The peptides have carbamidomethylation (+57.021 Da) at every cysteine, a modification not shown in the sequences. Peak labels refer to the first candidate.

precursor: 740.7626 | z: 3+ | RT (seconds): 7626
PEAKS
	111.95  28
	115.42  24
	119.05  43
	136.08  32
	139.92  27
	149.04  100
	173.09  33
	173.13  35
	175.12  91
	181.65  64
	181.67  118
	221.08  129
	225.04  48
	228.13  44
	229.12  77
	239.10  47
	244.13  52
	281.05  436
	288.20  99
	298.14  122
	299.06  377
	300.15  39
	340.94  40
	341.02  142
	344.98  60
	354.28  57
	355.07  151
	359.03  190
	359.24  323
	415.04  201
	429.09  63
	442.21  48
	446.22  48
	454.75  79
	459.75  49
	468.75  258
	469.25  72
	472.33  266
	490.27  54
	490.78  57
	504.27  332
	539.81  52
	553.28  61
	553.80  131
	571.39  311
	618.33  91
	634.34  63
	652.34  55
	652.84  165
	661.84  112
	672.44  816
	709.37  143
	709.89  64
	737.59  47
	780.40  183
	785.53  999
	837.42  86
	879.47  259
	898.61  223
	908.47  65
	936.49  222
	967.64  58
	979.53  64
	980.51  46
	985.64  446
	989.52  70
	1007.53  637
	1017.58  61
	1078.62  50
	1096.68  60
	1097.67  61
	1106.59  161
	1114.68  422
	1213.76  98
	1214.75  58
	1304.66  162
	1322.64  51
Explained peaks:
y1 175.12
int(VGA) 228.13
int(VE) 229.12
int(SVG) 244.13
y2 288.20
int(AVE) 300.15
y3 359.24
b11-H2O^2 459.75
b11^2 468.75
y4 472.33
b12^2 504.27
b6 553.28
b13^2 553.80
y5 571.39
b14^2 618.33
b7-H2O 634.34
b7 652.34
b15-H2O^2 652.84
b15^2 661.84
y6 672.44
b9 780.40
y7 785.53
b10 879.47
y8 898.61
b11 936.49
y9-H2O 967.64
a12 979.53
y9 985.64
b12-H2O 989.52
b12 1007.53
y10-H2O 1096.68
y10-NH3 1097.67
b13 1106.59
y10 1114.68
y11 1213.76
b15-H2O 1304.66
Call: SALGHSVGAVGAVESILTVLALR
Chance of being right: 0.99
Mods: none
Elemental formula: C98H170N28O30
Calculated mass: 2219.2638 Da
Precursor mass error: +1.0 ppm
Backbone bonds with an ion: 16 of 22
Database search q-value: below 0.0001
Protein match: 3-oxoacyl-[acyl-carrier-protein] synthase 2 (kasB, P9WQD7)
Species: Mycobacterium tuberculosis

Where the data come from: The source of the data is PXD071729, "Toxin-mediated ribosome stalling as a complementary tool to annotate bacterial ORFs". Species sampled: Mycobacterium tuberculosis H37Rv. Protease: trypsin. Instrument = Orbitrap Eclipse.